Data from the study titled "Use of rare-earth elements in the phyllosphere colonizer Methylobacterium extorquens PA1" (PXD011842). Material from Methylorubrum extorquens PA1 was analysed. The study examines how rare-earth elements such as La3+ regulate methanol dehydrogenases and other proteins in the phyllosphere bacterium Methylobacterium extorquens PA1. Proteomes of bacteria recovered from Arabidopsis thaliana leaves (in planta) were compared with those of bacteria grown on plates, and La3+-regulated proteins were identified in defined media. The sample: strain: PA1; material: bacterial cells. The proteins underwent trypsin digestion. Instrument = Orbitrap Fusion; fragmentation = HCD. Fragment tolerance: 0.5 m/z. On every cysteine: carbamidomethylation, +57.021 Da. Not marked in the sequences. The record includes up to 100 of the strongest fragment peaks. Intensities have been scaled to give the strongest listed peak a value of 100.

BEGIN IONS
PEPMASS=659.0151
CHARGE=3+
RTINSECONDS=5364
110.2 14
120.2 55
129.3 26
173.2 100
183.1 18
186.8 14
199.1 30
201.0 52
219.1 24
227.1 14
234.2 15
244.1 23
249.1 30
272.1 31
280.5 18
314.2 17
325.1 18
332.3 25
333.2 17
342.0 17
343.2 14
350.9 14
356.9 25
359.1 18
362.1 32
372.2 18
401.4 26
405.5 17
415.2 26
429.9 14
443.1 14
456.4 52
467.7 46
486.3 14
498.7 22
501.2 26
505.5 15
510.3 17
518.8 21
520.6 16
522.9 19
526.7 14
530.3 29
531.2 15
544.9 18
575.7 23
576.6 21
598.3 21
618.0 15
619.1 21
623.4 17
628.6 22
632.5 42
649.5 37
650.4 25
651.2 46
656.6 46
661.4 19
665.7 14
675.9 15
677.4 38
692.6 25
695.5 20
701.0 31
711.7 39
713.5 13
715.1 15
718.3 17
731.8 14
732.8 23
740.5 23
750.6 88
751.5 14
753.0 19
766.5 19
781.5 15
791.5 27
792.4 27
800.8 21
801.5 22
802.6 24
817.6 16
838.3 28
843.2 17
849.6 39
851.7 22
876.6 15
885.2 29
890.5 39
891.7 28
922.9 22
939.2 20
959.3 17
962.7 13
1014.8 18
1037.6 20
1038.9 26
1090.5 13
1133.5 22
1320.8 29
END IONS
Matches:
#1 IIQDQLQVFVNFEEPR (99%)
Mods: none
Elemental formula: C90H139N23O27
Calculated monoisotopic mass: 1974.0211 Da
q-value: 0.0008
Protein: DNA-directed RNA polymerase subunit alpha (rpoA, B7L0S5)
Residues: 223-238
Organism: Methylorubrum extorquens
Observed mass: 1974.023 Da
Order not fixed by the main ion series: I1-Q5, L6-V8, P15-R16
Annotation: y2 = 272.1; y3 = 401.4; y4 = 530.3; y5 = 677.4; y6 = 791.5; y7 = 890.5; y8 = 1037.6; b5 = 598.3; imm. F = 120.2